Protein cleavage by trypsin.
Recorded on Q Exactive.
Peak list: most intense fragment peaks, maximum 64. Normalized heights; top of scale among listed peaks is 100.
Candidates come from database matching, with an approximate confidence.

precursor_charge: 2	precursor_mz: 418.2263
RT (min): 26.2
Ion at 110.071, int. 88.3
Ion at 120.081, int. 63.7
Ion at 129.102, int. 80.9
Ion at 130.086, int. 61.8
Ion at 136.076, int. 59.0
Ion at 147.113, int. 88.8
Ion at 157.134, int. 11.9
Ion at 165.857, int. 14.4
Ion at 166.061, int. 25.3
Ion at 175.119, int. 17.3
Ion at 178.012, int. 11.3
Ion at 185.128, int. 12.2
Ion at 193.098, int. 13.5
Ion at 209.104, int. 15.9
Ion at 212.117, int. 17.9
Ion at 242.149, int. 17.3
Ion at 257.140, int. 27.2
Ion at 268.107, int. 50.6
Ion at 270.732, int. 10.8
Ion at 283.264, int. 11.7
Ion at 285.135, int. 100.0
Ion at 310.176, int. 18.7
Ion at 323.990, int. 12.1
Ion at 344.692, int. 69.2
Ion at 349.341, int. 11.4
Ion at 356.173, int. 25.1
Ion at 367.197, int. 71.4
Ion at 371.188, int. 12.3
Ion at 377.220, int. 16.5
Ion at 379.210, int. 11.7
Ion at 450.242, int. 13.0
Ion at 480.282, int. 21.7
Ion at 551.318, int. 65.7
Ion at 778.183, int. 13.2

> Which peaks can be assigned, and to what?
147.113 y1 +K, 310.176 y2 +Y, 367.197 y3 +G, 480.282 y4 +I, 551.318 y5 +A, 344.692 y6^2+ +H, 285.135 b2 +FH, 356.173 b3 +A, 129.102 y1-H2O, 130.086 y1-NH3, 257.140 a2, 157.134 internal AI-CO, 185.128 internal AI, 209.104 internal HA, 242.149 internal AIG, 379.210 internal HAIG, 110.071 imm H, 120.081 imm F, 136.076 imm Y

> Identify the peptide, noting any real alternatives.
1. FHAIGYK, probability 0.99